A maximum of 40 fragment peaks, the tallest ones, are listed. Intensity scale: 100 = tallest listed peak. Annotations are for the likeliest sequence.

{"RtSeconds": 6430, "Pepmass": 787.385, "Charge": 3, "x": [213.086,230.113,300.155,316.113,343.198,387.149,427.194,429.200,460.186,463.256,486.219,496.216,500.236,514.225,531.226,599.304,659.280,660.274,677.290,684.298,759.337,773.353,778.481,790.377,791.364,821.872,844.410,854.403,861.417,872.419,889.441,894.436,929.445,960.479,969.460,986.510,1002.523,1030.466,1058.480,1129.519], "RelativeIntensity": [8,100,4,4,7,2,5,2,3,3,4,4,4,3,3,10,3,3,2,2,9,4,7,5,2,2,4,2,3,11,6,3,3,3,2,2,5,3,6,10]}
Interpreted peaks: 213.09 [y2-NH3]; 230.11 [y2]; 300.16 [b3]; 316.11 [internal ADE]; 343.20 [y3]; 387.15 [internal ADEA]; 427.19 [internal PSNQ]; 429.20 [b4]; 460.19 [internal EAVC[Carbamidomethyl]]; 463.26 [internal SYLV]; 500.24 [b5]; 514.23 [internal PSNQS]; 599.30 [b6]; 677.29 [internal PSNQSY]; 759.34 [b7]; 854.40 [b8-H2O]; 872.42 [b8]; 929.45 [b9]; 1058.48 [b10]; 1129.52 [b11]
Best candidate: LADEAVC[Carbamidomethyl]IGEAPSNQSYLVIPN
Est. probability: 99%
Modifications: carbamidomethylation on C7
Molecular formula: C102H162N26O36S
Calculated monoisotopic mass: 2359.1366 Da
Share of listed intensity explained: 74%
Cleavages seen: 11 of 21
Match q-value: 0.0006
Specificity: one end was not made by the enzyme

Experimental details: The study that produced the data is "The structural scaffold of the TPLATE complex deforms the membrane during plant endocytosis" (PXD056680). Sample source (organism): Arabidopsis thaliana. Digest: trypsin.